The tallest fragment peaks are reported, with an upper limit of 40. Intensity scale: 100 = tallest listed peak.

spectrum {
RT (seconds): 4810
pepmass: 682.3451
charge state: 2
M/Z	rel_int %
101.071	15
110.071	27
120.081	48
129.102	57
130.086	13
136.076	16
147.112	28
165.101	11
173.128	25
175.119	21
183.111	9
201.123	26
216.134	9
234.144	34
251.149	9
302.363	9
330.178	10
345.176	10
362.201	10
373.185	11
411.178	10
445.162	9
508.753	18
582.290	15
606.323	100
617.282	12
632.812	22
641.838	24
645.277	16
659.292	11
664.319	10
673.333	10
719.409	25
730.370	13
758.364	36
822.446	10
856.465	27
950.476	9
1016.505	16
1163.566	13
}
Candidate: VTFC(+57.02)HLPFQSK, probability 0.99
Modified residues: carbamidomethylation on C4; Molecular formula: C63H94N16O16S; Precursor error: +0.2 ppm; Explained intensity: 85%; Bonds covered: 9 of 10; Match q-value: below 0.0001; Residues whose order the peaks leave open: P7-F8
Labelled peaks:
m/z 606.323: y5+
m/z 129.102: y1-H2O+
m/z 120.081: Imm-F
m/z 758.364: b6+
m/z 234.144: y2+
m/z 147.112: y1+
m/z 110.071: Imm-H
m/z 856.465: y7+
m/z 201.123: b2+
m/z 719.409: y6+
m/z 173.128: a2+
m/z 632.812: y10++
m/z 508.753: y8++
m/z 645.277: b5+
m/z 1016.505: y8+
m/z 582.290: y9++
m/z 101.071: Imm-Q
m/z 1163.566: y9+
m/z 130.086: y1-NH3+
m/z 730.370: a6+
m/z 617.282: a5+
m/z 373.185: int PFQ
m/z 345.176: y3-NH3+
m/z 673.333: precursor-H2O++
m/z 330.178: b3-H2O+
m/z 362.201: y3+
m/z 411.178: int C(+57.02)HL
m/z 183.111: b2-H2O+
m/z 251.149: int HL
m/z 445.162: int FC(+57.02)H
m/z 216.134: y2-H2O+

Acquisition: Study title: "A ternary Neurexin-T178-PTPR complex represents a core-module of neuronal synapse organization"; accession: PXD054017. The study's record names Mus musculus and Rattus norvegicus. The sample: material: brain membrane fraction; treatment: none (input membranes); method: Q Exactive HF-X, HCD top25. Proteolysis was carried out with trypsin. Note that fragmentation was by HCD.